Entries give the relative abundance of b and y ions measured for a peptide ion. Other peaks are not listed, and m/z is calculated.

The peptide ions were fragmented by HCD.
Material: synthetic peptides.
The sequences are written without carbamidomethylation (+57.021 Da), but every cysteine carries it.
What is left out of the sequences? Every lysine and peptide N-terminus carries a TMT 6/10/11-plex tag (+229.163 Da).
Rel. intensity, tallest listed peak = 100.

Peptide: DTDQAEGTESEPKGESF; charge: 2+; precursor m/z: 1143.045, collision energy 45
166.09 1 y1+
345.20 41 b1+
446.24 12 b2+
561.27 100 b3+
689.33 35 b4+
760.37 15 b5+
796.44 6 y5+
889.41 12 b6+
893.49 26 y6+
946.43 4 b7+
1047.48 3 b8+
1109.57 2 y8+
1176.52 3 b9+
1263.55 2 b10+

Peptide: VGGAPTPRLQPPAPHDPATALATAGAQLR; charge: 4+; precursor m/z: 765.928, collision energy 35
175.12 7 y1+
288.20 1 y2+
329.24 4 b1+
386.26 1 b2+
443.28 1 b3+
483.29 3 b8++
487.30 2 y4+
514.32 7 b4+
539.83 1 b9++
544.32 10 y5+
569.33 10 b15+++
603.86 35 b10++
607.67 52 b16+++
615.36 9 y6+
620.85 1 y13++
640.02 7 b17+++
652.39 7 b11++
663.70 11 b18+++
697.38 7 b19+++
699.38 2 y21+++
700.91 7 b12++
712.42 4 b6+
716.40 27 y7+
721.06 8 b20+++
736.43 100 b13++
746.90 1 y15++
758.76 3 b21+++
782.44 2 b22+++
784.96 4 b14++
787.44 39 y8+
795.42 1 y16++
853.49 12 b15++
900.53 24 y9+
911.00 45 b16++
911.49 35 y28+++
927.99 1 y19++
971.56 19 y10+
1072.61 19 y11+
1143.65 8 y12+
1206.72 3 b10+
1223.67 2 b23++
1240.70 41 y13+
1355.73 7 y14+
1471.86 2 b13+
1492.79 2 y15+

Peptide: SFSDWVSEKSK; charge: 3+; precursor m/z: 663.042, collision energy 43
317.20 39 b1+
376.28 25 y1+
410.79 10 y3++
463.31 29 y2+
464.27 12 b2+
475.31 4 y4++
518.82 15 y5++
551.30 10 b3+
568.36 9 y6++
661.40 16 y7++
666.33 100 b4+
718.91 2 y8++
762.43 3 y9++
806.42 2 b10++
820.57 5 y3+
835.96 2 y10++
852.41 22 b5+
949.61 3 y4+
951.48 9 b6+
1036.64 14 y5+
1038.51 3 b7+
1135.71 3 y6+

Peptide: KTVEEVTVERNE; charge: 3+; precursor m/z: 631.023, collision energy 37
148.06 10 y1+
262.10 6 y2+
294.22 19 b1++
344.74 37 b2++
394.28 39 b3++
418.20 27 y3+
458.80 51 b4++
523.32 100 b5++
547.25 10 y4+
572.85 58 b6++
587.43 6 b1+
623.38 81 b7++
646.32 16 y5+
672.91 16 b8++
688.48 4 b2+
737.43 25 b9++
747.36 33 y6+
846.43 31 y7+
975.47 25 y8+
1045.63 5 b5+
1104.52 32 y9+
1203.59 8 y10+
1304.63 13 y11+

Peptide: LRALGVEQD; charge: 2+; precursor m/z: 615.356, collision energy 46
134.04 61 y1+
262.10 16 y2+
343.25 53 b1+
370.75 68 b5++
420.29 24 b6++
484.81 21 b7++
499.36 32 b2+
570.39 13 b3+
683.48 24 b4+
740.50 100 b5+
839.57 26 b6+
968.61 16 b7+

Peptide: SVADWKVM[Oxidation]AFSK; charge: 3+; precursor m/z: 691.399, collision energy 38
317.20 28 b1+
376.28 21 y1+
416.27 21 b2+
463.31 24 y2+
487.31 14 b3+
573.34 48 b6++
602.33 100 b4+
610.38 21 y3+
622.87 31 b7++
681.41 24 y4+
696.39 3 b8++
735.93 14 y8++
788.41 7 b5+
805.44 7 b10++
828.45 3 y5+

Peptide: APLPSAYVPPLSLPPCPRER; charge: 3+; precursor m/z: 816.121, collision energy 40
175.12 25 y1+
301.21 50 b1+
304.16 3 y2+
398.26 9 b2+
407.70 5 y6++
456.23 23 y7++
511.34 86 b3+
557.32 8 y4+
661.36 16 y11++
695.43 25 b5+
709.88 40 y12++
766.47 100 b6+
814.40 11 y6+
911.45 51 y7+
929.53 89 b7+
968.51 10 y17++
1024.54 9 y8+
1028.60 36 b8+
1073.58 11 y19++
1111.57 11 y9+
1224.65 5 y10+
1321.70 13 y11+
1418.76 32 y12+

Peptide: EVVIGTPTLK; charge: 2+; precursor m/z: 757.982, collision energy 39
359.21 75 b1+
376.28 47 y1+
458.28 88 b2+
489.36 18 y2+
529.34 16 y8++
557.35 100 b3+
590.41 5 y3+
670.43 41 b4+
687.46 89 y4+
727.46 30 b5+
788.51 13 y5+
828.50 36 b6+
845.53 55 y6+
958.61 32 y7+
1026.60 3 b8+
1057.68 16 y8+
1139.69 3 b9+
1156.75 10 y9+

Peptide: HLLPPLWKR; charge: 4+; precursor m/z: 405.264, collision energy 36
175.12 10 y1+
184.12 7 b1++
240.66 3 b2++
310.20 2 y5+++
342.55 4 y6+++
359.73 4 y3++
367.23 100 b1+
416.27 8 y4++
464.80 77 y5++
480.31 62 b2+
513.33 83 y6++
569.87 3 y7++
593.40 10 b3+
718.46 2 y3+
831.54 3 y4+
928.59 9 y5+